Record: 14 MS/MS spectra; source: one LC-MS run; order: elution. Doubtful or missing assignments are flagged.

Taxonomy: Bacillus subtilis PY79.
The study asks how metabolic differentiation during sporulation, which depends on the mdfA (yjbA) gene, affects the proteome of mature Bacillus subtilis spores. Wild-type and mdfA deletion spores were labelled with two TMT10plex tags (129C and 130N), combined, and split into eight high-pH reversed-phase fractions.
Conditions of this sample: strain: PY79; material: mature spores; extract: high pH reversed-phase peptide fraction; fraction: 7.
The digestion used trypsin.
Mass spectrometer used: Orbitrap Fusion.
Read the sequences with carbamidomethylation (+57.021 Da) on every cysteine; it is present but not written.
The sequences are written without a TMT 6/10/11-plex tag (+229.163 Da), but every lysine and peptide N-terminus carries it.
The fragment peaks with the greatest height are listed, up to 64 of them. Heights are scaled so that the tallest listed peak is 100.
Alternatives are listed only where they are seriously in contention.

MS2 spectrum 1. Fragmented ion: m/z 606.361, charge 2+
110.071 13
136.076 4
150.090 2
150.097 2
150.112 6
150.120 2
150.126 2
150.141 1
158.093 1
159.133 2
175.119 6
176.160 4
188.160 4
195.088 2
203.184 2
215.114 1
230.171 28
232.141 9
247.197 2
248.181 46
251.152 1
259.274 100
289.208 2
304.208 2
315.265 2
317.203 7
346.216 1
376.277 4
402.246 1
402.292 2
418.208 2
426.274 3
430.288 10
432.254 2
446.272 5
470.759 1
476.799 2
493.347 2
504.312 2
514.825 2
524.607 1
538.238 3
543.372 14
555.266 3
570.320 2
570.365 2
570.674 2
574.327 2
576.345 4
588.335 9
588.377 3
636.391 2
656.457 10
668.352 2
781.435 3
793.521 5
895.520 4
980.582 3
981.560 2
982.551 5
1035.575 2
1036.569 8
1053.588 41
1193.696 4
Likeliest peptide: SIIIHGEGR picked at isotope +1 [near certain]
PTMs: only the fixed ones; Molecular formula: C50[13C]4H92N15[15N]O15; Explained intensity: 28%; Bond coverage: 7 of 8; Protein: Probable enoyl-CoA hydratase (fadB, P94549); Residues the ladder does not order: G6-E7
Assigned peaks: immonium H 110.071, y1-NH3 158.093, y1 175.119, y2-NH3 215.114, intact tag 230.171, y2 232.141, a1 289.208, b1 317.203, a2 402.292, y4 418.208, b2 430.288, y5-NH3 538.238, b3 543.372, y5 555.266, b4 656.457, y6 668.352, y7 781.435, b5 793.521

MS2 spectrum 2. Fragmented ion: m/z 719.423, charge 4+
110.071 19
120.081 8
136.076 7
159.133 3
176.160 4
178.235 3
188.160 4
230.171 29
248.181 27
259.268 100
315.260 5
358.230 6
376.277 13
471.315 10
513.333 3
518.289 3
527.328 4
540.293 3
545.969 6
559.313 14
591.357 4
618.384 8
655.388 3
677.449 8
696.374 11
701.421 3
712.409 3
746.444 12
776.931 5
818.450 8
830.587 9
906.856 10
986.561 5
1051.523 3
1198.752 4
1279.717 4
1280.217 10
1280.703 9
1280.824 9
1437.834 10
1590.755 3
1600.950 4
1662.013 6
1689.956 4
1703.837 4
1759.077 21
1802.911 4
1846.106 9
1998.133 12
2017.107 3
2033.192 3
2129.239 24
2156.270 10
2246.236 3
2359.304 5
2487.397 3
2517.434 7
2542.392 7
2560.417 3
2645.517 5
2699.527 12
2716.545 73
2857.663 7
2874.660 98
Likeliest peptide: QLFQPWSPPKPEEPKK with a sodium ion in place of a proton (+21.982 Da) (unlocalised) [very likely]
Protein: SpoIVD-associated factor A (safA, O32062)
Assigned peaks: immonium F 120.081, intact tag 230.171, b1 358.230, y1 376.277, b2 471.315, b3 618.384, b4 746.444, y3 830.587, prec(2+) 1437.834, y8 1662.013, y9 1759.077, y10 1846.106, y12 2129.239, y15 2517.434, prec 2874.660

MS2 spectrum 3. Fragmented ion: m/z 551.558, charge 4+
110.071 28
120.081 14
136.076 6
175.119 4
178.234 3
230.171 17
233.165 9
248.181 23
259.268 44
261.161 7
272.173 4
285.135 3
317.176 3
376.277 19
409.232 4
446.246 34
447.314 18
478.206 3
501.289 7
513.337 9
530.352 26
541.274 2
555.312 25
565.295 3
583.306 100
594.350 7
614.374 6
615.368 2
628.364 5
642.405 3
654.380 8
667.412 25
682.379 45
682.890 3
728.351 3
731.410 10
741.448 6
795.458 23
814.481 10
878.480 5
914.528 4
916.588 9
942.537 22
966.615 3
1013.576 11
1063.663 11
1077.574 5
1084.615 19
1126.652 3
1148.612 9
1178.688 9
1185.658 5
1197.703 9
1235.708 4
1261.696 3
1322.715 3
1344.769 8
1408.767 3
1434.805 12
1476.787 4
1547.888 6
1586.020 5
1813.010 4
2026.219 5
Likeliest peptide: TDHVLFIAAGAFHM(ox)AK [near certain]
PTMs: oxidation on M14; Molecular formula: C96[13C]8H161N23[15N]2O25S; Explained intensity: 71%; Bond coverage: 13 of 15; Protein: ATP-dependent protease ATPase subunit ClpY (clpY, P39778); Residues the ladder does not order: T1-D2, A9-G10
Assigned peaks: immonium H 110.071, immonium F 120.081, intact tag 230.171, internal LF-CO 233.165, internal LF 261.161, internal FH 285.135, y6(3+) 317.176, y1 376.277, b2 446.246, y2 447.314, y3-CH4SO 530.352, a3 555.312, b3-H2O 565.295, b3 583.306, y3 594.350, a4 654.380, y4-CH4SO 667.412, b4 682.379, y4 731.410, b5 795.458, y5-CH4SO 814.481, y5 878.480, a6 914.528, b6 942.537, y8-CH4SO 1013.576, y8 1077.574, y9-CH4SO 1084.615, b8 1126.652, y9 1148.612, y10-CH4SO 1197.703, y10 1261.696, y11-CH4SO 1344.769, y11 1408.767

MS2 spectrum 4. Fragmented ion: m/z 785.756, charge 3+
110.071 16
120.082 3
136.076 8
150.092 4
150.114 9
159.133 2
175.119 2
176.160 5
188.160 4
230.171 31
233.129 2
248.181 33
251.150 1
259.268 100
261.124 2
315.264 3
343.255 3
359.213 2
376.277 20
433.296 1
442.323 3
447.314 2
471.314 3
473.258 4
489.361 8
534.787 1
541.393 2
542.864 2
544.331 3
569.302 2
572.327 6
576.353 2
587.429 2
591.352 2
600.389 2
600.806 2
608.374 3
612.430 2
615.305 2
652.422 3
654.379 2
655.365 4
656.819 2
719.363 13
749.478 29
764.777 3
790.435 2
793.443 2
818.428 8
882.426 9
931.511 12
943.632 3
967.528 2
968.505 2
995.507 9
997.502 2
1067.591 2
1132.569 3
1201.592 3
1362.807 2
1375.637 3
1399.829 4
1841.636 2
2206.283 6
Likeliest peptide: ENVM(ox)YIHCTLVPYIK picked at isotope +1 [near certain]
PTMs: oxidation on M4; Molecular formula: C102[13C]8H174N22[15N]2O28S2; Explained intensity: 43%; Bond coverage: 11 of 14; Protein: CTP synthase (pyrG, P13242); Residues the ladder does not order: C8-V11
Assigned peaks: immonium H 110.071, immonium Y 136.076, intact tag 230.171, b1 359.213, y1 376.277, b2 473.258, y2 489.361, a3 544.331, b3 572.327, y3 652.422, b4-CH4SO 655.365, b4 719.363, y4 749.478, b5-CH4SO 818.428, b5 882.426, b6-CH4SO 931.511, b6 995.507, b7 1132.569, b9-H2O 1375.637

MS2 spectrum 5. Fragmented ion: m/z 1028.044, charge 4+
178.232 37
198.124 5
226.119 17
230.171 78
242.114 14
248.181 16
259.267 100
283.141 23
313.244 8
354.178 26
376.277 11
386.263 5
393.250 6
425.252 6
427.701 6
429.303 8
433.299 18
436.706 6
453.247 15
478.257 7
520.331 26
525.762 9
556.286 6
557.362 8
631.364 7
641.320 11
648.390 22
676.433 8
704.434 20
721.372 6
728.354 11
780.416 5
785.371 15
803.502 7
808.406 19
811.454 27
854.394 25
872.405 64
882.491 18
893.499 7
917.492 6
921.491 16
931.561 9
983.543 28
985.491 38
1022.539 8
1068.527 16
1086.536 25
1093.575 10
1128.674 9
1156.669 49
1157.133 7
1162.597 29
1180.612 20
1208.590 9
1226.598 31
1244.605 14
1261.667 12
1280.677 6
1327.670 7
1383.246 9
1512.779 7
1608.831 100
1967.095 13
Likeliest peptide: M(ox)TYSGSLTASVPQGAVFQAKPPGCTITAYQSGK picked at isotope +2 [likely] or M(ox)TYSGSLTASVPQGAVFQ(deam)AKPPGCTITAYQSGK picked at isotope +1 [long shot] or M(ox)TYSGSLTASVPQ(deam)GAVFQAKPPGCTITAYQSGK picked at isotope +1 [long shot]
Protein: Ribonuclease HIII (rnhC, P94541)
Assigned peaks (best match): internal PQ-CO 198.124, internal PQ 226.119, intact tag 230.171, internal PQG 283.141, internal PQGA 354.178, y1 376.277, internal AK 429.303, y2 433.299, internal PQGAV 453.247, b2 478.257, y3 520.331, internal QAK 557.362, y4-NH3 631.364, b3 641.320, y4 648.390, internal FQAK 704.434, b5-CH4SO 721.372, b4 728.354, b5 785.371, b6-CH4SO 808.406, y5 811.454, b6-H2O 854.394, b6 872.405, y6 882.491, b7-CH4SO 921.491, y7 983.543, b7 985.491, b8-CH4SO 1022.539, b8-H2O 1068.527, b8 1086.536, b9-CH4SO 1093.575, b10-CH4SO 1180.612, b10-H2O 1226.598, b10 1244.605, y13 1608.831

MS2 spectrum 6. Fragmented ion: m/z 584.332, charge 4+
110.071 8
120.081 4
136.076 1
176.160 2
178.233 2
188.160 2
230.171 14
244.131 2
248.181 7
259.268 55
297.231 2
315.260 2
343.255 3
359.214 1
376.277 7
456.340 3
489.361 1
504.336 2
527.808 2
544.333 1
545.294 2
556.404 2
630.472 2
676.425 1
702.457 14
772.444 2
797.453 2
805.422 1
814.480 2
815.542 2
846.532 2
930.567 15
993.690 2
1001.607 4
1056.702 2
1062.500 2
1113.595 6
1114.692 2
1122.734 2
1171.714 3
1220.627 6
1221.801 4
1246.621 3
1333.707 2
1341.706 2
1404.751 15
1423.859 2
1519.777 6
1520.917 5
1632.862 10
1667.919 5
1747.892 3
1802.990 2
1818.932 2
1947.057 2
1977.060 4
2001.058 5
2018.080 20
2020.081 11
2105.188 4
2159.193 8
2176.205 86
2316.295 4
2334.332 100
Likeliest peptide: unidentified

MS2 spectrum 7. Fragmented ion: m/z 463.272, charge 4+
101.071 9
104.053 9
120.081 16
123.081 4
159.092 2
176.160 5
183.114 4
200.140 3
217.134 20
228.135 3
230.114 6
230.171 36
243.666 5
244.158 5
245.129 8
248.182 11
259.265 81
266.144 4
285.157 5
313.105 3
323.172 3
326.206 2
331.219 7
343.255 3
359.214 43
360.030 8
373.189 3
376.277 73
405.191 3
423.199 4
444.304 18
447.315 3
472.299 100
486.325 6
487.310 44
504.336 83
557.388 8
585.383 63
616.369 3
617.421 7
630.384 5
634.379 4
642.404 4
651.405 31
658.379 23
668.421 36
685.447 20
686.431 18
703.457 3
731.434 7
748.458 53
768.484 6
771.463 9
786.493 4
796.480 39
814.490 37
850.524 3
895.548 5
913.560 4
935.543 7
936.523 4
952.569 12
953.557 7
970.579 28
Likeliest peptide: ELLTQVGMPFQK picked at isotope +1 [near certain]
PTMs: only the fixed ones; Molecular formula: C79[13C]8H143N17[15N]2O22S; Explained intensity: 79%; Bond coverage: 11 of 11; Protein: Large ribosomal subunit protein uL5 (rplE, P12877); Residues the ladder does not order: none
Assigned peaks: immonium Q 101.071, immonium M 104.053, immonium F 120.081, internal QV-CO 200.140, internal PF-CO 217.134, internal QV 228.135, internal TQ 230.114, intact tag 230.171, y2-NH3(2+) 244.158, internal PF 245.129, internal QVG 285.157, y3(2+) 326.206, a1 331.219, b1 359.214, internal PFQ 373.189, y1 376.277, a2 444.304, b2 472.299, y2-H2O 486.325, y2-NH3 487.310, y2 504.336, a3 557.388, b3 585.383, y3-NH3 634.379, y3 651.405, b4-H2O 668.421, b4 686.431, y4-NH3 731.434, y4 748.458, a5 786.493, b5-H2O 796.480, b5 814.490, b6-H2O 895.548, b6 913.560, y6 936.523, b7-H2O 952.569, b7-NH3 953.557, b7 970.579

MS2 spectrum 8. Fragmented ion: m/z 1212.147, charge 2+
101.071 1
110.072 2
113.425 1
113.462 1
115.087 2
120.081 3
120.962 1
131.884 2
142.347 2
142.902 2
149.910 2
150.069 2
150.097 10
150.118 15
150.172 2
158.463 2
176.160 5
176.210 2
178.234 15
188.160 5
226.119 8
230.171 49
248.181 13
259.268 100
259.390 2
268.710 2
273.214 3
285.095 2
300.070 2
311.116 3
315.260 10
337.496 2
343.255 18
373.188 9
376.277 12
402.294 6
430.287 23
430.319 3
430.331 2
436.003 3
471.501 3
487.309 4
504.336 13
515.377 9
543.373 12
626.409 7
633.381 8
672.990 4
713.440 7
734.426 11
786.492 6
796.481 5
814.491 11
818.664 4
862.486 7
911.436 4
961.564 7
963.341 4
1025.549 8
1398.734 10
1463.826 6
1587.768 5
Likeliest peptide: LSLM(ox)STFPQFYQTEQK picked at isotope +1 [very likely]
PTMs: oxidation on M4; Molecular formula: C105[13C]8H174N22[15N]2O32S; Explained intensity: 47%; Bond coverage: 9 of 15; Protein: Coproporphyrinogen III oxidase (cgoX, P32397); Residues the ladder does not order: M4-F7, P8-Y11
Assigned peaks: immonium Q 101.071, immonium F 120.081, intact tag 230.171, a1 315.260, b1 343.255, internal FPQ 373.188, y1 376.277, a2 402.294, b2 430.287, y2-NH3 487.309, y2 504.336, a3 515.377, b3 543.373, b4-CH4SO 626.409, y3 633.381, b5-CH4SO 713.440, y4 734.426, b6-CH4SO 814.491, y5 862.486, b7-CH4SO 961.564, b7 1025.549

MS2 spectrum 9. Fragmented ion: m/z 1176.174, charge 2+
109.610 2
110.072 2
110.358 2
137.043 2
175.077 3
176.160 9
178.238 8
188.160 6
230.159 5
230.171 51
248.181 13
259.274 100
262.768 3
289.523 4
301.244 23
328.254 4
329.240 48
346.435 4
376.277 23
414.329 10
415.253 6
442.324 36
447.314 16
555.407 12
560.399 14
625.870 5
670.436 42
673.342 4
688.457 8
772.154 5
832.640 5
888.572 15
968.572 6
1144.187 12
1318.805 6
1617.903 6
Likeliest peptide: VIIDM(ox)GTGPGYLSIQLAK picked at isotope +1 [very likely]
PTMs: oxidation on M5; Molecular formula: C101[13C]8H182N22[15N]2O30S; Explained intensity: 59%; Bond coverage: 10 of 17; Protein: Uncharacterized protein YxbB (yxbB, P46326); Residues the ladder does not order: M5-G8, P9-L12, S13-I14
Assigned peaks: intact tag 230.171, a1 301.244, b1 329.240, y1 376.277, a2 414.329, b2 442.324, y2 447.314, b3 555.407, y3 560.399, b4 670.436, y4 688.457, y6 888.572, y10 1318.805

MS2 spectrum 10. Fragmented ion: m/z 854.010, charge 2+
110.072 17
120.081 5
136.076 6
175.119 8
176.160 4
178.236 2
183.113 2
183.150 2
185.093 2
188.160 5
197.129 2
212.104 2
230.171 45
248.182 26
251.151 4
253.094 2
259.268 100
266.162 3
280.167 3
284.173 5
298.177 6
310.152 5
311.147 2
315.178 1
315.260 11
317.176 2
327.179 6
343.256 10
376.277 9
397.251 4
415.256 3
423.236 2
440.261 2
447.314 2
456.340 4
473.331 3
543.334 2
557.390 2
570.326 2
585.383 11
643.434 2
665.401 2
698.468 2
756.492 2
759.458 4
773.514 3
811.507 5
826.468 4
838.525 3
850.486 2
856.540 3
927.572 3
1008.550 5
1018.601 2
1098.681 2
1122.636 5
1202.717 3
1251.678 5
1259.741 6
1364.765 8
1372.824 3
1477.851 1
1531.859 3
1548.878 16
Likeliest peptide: ILEIGTAIGYSAIR picked at isotope +1 [near certain]
PTMs: only the fixed ones; Molecular formula: C75[13C]4H133N18[15N]O22; Explained intensity: 27%; Bond coverage: 7 of 13; Protein: tRNA 5-hydroxyuridine methyltransferase (trmR, O32036); Residues the ladder does not order: G5-T6, I8-I13
Assigned peaks: immonium Y 136.076, y1 175.119, intact tag 230.171, a1 315.260, b1 343.256, b2 456.340, a3 557.390, b3 585.383, b4 698.468, b6-H2O 838.525, y8 850.486, b6 856.540, b7 927.572, y10 1008.550

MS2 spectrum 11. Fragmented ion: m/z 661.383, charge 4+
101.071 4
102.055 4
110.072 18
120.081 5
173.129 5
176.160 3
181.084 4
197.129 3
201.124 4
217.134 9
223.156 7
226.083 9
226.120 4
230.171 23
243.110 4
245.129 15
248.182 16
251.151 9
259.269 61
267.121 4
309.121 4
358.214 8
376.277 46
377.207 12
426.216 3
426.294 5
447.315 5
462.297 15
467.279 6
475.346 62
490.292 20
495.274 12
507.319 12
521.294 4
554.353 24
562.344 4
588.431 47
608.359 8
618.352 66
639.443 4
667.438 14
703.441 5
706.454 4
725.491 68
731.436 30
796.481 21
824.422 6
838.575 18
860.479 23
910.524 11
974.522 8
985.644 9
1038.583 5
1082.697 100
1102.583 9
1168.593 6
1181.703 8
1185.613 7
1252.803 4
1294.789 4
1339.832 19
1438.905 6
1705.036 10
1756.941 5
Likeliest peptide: M(ox)IQIENQTVSGIPFLHIVK picked at isotope +1 [near certain]
PTMs: oxidation on M1; Molecular formula: C115[13C]8H203N27[15N]2O32S; Explained intensity: 81%; Bond coverage: 17 of 18; Protein: Putative esterase YitV (yitV, P70948); Residues the ladder does not order: G11-I12
Assigned peaks: immonium Q 101.071, immonium E 102.055, immonium H 110.072, immonium F 120.081, internal TV-CO 173.129, internal TV 201.124, internal PF-CO 217.134, internal LH-CO 223.156, intact tag 230.171, internal NQ 243.110, internal PF 245.129, internal LH 251.151, internal IPF 358.214, y1 376.277, b1 377.207, b2-CH4SO 426.294, a2 462.297, y2 475.346, b2 490.292, internal PFLH 495.274, b3-CH4SO 554.353, y3 588.431, internal PFLHI 608.359, b3 618.352, b4-CH4SO 667.438, a4 703.441, y4 725.491, b4 731.436, b5-CH4SO 796.481, y5 838.575, b5 860.479, b6-CH4SO 910.524, b6 974.522, y6 985.644, b7-CH4SO 1038.583, y7 1082.697, b7 1102.583, b8-H2O 1185.613, y9 1252.803, y10 1339.832, y11 1438.905

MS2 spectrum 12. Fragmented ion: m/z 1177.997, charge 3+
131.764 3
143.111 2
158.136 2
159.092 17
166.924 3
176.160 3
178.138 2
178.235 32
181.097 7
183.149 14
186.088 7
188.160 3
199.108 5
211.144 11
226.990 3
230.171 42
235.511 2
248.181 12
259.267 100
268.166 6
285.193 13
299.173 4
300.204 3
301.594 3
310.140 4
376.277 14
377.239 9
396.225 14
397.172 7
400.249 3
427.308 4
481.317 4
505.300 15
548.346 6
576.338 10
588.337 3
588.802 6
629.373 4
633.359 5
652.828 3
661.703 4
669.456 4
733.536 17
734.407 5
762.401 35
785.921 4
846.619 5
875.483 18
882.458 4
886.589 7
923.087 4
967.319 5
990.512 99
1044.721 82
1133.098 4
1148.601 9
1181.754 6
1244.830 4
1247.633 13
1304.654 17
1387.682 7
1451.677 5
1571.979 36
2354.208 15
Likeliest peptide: FQAGELDWAGM(ox)PLGQLPTESLPTLKK picked at isotope +1 [near certain]
PTMs: oxidation on M11; Molecular formula: C153[13C]12H263N34[15N]3O45S; Explained intensity: 65%; Bond coverage: 16 of 25; Protein: Oligopeptide-binding protein OppA (oppA, P24141); Residues the ladder does not order: W8-A9, P12-L16, P17-E19, S20-L21, P22-T23
Assigned peaks: immonium W 159.092, internal PT-H2O 181.097, internal PL-CO 183.149, internal GQ 186.088, internal PT 199.108, internal PL 211.144, intact tag 230.171, internal PLG 268.166, internal LGQ 299.173, y1 376.277, b1 377.239, internal PLGQ 396.225, b2 505.300, a3 548.346, b3 576.338, b4 633.359, internal PTLK 669.456, y2 733.536, a5 734.407, b5 762.401, y3 846.619, b6 875.483, b7 990.512, y5 1044.721, y7 1244.830, b9 1247.633, b10 1304.654, b11-CH4SO 1387.682, b11 1451.677, y10 1571.979

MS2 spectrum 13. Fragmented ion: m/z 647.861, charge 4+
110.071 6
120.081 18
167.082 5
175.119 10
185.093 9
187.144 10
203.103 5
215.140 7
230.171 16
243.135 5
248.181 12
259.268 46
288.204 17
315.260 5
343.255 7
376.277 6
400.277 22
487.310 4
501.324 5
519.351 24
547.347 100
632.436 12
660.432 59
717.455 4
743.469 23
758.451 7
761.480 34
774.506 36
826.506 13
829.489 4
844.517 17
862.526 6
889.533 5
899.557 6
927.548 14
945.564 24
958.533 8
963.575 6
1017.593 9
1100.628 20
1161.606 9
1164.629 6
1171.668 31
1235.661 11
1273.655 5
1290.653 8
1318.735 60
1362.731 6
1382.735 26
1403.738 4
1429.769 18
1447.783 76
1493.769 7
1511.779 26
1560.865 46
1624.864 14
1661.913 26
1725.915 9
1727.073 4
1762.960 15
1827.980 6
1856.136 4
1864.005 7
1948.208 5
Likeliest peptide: LGFITTTLEFAM(ox)QDKELR picked at isotope +1 [near certain]
PTMs: oxidation on M12; Molecular formula: C111[13C]8H193N25[15N]2O34S; Explained intensity: 81%; Bond coverage: 16 of 17; Residues the ladder does not order: K15-E16
Assigned peaks: immonium F 120.081, y1 175.119, internal TT-H2O 185.093, internal IT-CO 187.144, internal TT 203.103, internal IT 215.140, intact tag 230.171, internal LE 243.135, y2 288.204, a1 315.260, b1 343.255, b2 400.277, internal KE 487.310, a3 519.351, b3 547.347, a4 632.436, b4 660.432, b5-H2O 743.469, b5 761.480, y4 774.506, b6-H2O 844.517, b6 862.526, y5 889.533, b7-H2O 945.564, b7 963.575, y6 1017.593, y7-CH4SO 1100.628, y7 1164.629, y8-CH4SO 1171.668, y8 1235.661, y9-CH4SO 1318.735, y9 1382.735, y10-CH4SO 1447.783, y10-H2O 1493.769, y10 1511.779, y11-CH4SO 1560.865, y11 1624.864, y12-CH4SO 1661.913, y12 1725.915, y13-CH4SO 1762.960, y14-CH4SO 1864.005

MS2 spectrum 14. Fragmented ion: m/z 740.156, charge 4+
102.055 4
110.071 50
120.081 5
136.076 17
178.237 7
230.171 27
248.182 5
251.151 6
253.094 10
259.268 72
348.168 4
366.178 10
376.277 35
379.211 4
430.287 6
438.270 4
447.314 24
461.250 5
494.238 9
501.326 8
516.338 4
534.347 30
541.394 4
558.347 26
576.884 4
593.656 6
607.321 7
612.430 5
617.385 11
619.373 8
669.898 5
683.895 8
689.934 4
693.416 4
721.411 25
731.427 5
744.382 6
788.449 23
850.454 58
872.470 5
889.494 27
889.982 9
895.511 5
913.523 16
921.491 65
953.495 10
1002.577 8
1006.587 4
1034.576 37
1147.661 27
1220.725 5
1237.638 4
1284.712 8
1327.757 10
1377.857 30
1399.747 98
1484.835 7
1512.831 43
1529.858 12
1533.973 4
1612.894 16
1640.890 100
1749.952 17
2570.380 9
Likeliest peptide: SLAGYEAILHDIQHLLTGNM(ox)SAK picked at isotope +1 [near certain]
PTMs: oxidation on M20; Molecular formula: C125[13C]8H216N32[15N]2O39S; Explained intensity: 75%; Bond coverage: 16 of 22; Protein: L-Ala-D/L-Glu epimerase (ykfB, O34508); Residues the ladder does not order: S1-L2, H14-L16, T17-M20
Assigned peaks: immonium E 102.055, immonium H 110.071, immonium Y 136.076, intact tag 230.171, internal LH 251.151, internal HD 253.094, internal LHD 366.178, y1 376.277, internal IQH 379.211, b2 430.287, y2 447.314, internal HDIQ 494.238, b3 501.326, y3-H2O 516.338, y3 534.347, b4 558.347, y4-CH4SO 617.385, a5 693.416, b5 721.411, y5-CH4SO 731.427, y6-CH4SO 788.449, b6 850.454, y7-CH4SO 889.494, b7 921.491, y7 953.495, y8-CH4SO 1002.577, a8 1006.587, b8 1034.576, b9 1147.661, b10 1284.712, b11 1399.747, a12 1484.835, b12 1512.831, a13 1612.894, b13 1640.890